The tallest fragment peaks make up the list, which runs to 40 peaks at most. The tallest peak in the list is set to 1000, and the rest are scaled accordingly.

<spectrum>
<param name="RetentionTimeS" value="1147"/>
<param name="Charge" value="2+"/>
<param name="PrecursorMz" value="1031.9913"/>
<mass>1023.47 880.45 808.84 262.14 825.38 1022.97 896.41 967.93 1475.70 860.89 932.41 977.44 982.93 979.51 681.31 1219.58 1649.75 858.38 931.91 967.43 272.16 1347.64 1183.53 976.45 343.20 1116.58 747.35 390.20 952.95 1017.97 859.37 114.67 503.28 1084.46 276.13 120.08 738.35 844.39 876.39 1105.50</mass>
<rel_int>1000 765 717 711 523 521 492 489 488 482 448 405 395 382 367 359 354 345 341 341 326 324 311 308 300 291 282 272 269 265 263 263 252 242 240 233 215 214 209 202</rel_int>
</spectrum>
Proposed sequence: SALAAC(pam)GAQCHVAKNNFMR, very likely, 90%
PTMs: propionamide on C6; Theoretical neutral mass: 2061.9659 Da; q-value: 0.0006; Protein: Large ribosomal subunit protein uL10 (rplJ, B2UQY4); Protein's organism: Akkermansia muciniphila; Observed mass: 2061.968 Da; Stretches of unproven order: S1-A2, G7-A8, A13-K14, N15-R19
Ion assignments:
m/z 681.31: y5
m/z 880.45: y7
m/z 979.51: y8
m/z 1116.58: y9
m/z 1219.58: y10
m/z 1347.64: y11
m/z 1475.70: y13
m/z 738.35: y13²⁺
m/z 1649.75: y14
m/z 825.38: y14²⁺
m/z 860.89: y15²⁺
m/z 896.41: y16²⁺
m/z 952.95: y17²⁺
m/z 272.16: b3
m/z 343.20: b4
m/z 1084.46: b11
m/z 1183.53: b12
m/z 1023.47: p-NH3²⁺
m/z 120.08: immonium F

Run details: Organism: Akkermansia muciniphila ATCC BAA-835. Proteolysis was carried out with trypsin. Acquisition: HCD on Orbitrap Exploris 480.